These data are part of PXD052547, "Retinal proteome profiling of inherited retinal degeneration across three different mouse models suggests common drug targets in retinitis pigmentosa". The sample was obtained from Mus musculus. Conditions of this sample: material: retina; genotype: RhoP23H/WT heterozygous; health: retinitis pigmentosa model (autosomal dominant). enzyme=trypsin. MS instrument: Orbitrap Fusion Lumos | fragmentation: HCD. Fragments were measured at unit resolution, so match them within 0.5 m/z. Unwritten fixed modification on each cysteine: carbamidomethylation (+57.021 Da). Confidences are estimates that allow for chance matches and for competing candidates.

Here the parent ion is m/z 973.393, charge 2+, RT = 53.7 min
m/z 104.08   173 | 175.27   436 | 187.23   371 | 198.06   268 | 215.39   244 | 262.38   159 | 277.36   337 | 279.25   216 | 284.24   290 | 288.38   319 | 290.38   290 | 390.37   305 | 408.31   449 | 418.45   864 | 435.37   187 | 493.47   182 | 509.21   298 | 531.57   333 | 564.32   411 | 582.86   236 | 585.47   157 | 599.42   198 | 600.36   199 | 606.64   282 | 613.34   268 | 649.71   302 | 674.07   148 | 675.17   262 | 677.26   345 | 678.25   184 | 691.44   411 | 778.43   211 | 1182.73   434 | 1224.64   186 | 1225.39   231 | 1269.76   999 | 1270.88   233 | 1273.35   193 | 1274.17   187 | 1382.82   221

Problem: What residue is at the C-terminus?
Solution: R, arginine.

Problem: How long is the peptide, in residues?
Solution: 16 amino acid residues.

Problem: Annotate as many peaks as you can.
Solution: 175.27 [y1 +R], 290.38 [y2 +D], 418.45 [y3 +Q], 531.57 [y4 +I], 691.44 [y5 +C], 778.43 [y6 +S], 1182.73 [y9 +EDC], 1269.76 [y10 +S], 1382.82 [y11 +L], 288.38 [b3 +GVM], 435.37 [b4 +M[+15.9949]], 564.32 [b5 +E], 677.26 [b6 +L], 104.08 [imm(M)], 678.25 [b6 M+1], 1270.88 [y10 M+1]

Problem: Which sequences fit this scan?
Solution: GVMM[+15.9949]ELSEDCSCIQDR, probability 0.90; or GVM[+15.9949]MELSEDCSCIQDR, probability 0.10

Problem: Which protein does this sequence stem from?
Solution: Gamma-crystallin C (Crygc, Q61597), residues 100 to 115.

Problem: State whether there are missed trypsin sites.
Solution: None.

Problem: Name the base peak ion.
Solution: m/z 1269.76 corresponds to y10, i.e. the last 10 residues (SEDCSCIQDR), charge 1+.

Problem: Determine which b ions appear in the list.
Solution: b3, b4, b5 and b6.